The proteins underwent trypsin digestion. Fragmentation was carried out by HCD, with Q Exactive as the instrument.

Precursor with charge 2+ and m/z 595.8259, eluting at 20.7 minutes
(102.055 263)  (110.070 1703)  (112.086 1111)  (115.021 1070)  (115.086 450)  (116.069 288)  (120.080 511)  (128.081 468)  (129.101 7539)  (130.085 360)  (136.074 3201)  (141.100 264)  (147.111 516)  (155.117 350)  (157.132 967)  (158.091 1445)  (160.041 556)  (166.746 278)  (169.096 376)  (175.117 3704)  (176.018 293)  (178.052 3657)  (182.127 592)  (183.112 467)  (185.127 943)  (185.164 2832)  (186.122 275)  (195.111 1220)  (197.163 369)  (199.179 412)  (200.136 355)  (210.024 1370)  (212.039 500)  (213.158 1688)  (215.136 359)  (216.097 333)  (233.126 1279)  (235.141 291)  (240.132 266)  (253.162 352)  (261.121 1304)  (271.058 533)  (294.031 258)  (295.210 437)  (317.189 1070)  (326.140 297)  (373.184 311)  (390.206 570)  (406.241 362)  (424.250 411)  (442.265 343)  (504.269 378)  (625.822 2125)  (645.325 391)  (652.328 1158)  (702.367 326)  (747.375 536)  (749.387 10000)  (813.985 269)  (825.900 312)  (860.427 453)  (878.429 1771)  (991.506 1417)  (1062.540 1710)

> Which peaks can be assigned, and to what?
y1 (175.117), y4 (390.206), y6 (652.328), y7 (749.387), y8 (878.429), y9 (991.506), y10 (1062.540), b2 (200.136), b4 (442.265), b6 (702.367), y1-NH3 (158.091), y4-NH3 (373.184), y8-H2O (860.427), b2-H2O (182.127), b2-NH3 (183.112), b3-H2O (295.210), b4-H2O (424.250), internal SAG (216.097), immonium E (102.055), immonium R-NH3 (112.086), immonium Y (136.074)

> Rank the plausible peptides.
KALEPYVSAGR, near certain, 99%